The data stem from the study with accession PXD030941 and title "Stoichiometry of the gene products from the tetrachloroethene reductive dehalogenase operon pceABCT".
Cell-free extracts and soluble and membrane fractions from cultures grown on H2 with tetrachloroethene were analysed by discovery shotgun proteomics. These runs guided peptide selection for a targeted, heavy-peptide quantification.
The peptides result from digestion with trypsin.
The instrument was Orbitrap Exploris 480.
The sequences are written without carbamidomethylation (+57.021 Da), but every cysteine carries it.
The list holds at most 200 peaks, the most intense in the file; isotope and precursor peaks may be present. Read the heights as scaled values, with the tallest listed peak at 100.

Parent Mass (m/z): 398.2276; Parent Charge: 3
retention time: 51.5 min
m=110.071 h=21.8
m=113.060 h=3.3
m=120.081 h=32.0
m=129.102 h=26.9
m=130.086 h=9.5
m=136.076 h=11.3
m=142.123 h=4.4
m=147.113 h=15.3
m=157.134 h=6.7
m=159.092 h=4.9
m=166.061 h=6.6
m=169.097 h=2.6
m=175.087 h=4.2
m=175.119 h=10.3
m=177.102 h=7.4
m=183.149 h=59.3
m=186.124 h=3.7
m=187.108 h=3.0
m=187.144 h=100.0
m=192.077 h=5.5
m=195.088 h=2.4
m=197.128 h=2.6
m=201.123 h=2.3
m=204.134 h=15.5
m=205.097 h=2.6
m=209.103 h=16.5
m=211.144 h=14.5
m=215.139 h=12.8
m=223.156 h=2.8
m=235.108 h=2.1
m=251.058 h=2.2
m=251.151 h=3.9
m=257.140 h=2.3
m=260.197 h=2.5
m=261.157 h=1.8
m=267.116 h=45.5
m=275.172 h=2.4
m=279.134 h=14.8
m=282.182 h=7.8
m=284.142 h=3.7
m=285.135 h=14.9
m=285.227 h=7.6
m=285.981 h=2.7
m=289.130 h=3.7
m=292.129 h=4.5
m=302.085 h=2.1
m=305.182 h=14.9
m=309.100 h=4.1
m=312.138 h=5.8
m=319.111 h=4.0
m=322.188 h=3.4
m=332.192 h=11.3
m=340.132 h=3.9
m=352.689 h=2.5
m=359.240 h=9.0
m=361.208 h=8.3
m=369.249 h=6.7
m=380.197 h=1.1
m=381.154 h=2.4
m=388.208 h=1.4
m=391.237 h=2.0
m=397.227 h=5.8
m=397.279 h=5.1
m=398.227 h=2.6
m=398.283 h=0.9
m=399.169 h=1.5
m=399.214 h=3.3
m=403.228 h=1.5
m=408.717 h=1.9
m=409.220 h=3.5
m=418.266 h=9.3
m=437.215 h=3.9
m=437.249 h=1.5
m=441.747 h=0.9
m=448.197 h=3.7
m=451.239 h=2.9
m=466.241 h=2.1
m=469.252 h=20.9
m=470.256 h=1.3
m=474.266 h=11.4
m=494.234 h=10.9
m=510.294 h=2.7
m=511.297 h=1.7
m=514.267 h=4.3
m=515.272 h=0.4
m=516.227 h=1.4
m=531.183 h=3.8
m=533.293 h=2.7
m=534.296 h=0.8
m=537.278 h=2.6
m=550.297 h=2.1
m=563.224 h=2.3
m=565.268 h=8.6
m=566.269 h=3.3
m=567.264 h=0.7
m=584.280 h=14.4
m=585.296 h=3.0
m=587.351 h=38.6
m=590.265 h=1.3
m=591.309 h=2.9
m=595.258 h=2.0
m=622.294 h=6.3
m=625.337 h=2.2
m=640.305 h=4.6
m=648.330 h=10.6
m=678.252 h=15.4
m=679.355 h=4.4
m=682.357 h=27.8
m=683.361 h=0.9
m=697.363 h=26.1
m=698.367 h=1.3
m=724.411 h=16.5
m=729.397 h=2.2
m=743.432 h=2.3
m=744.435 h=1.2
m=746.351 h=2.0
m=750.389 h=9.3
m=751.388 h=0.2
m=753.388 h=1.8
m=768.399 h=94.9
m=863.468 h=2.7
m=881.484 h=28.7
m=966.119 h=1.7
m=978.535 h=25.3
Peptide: TLPIALDHGAGK
Reliability: high
Mods: none | Formula: C53H89N15O16 | Monoisotopic mass: 1191.6612 Da | Error: -0.2 ppm | Intensity explained: 50% | Bonds covered: 10 of 11 | Neutral mass: 1191.661 Da | Order not shown by the fragments: T1-L2
Peak labels: 187.144 -> a2 | 768.399 -> y8 | 183.149 -> internal LP-CO | 881.484 -> y9 | 129.102 -> y1-H2O | 697.363 -> y7 | 978.535 -> y10 | 110.071 -> Imm-H | 469.252 -> y5 | 204.134 -> y2 | 147.113 -> y1 | 211.144 -> internal LP | 584.280 -> y6 | 215.139 -> b2 | 332.192 -> y4 | 130.086 -> y1-NH3 | 750.389 -> y8-H2O | 282.182 -> internal PIA | 679.355 -> y7-H2O | 437.215 -> internal ALDH | 186.124 -> y2-H2O | 187.108 -> y2-NH3 | 510.294 -> internal PIALD | 863.468 -> y9-H2O | 197.128 -> b2-H2O | 398.227 -> precursor^3 | 275.172 -> y3 | 195.088 -> internal HG | 381.154 -> internal DHGA | 511.297 -> internal PIALD iso1 | 698.367 -> y7 iso1 | 470.256 -> y5 iso1 | 751.388 -> y8-H2O iso1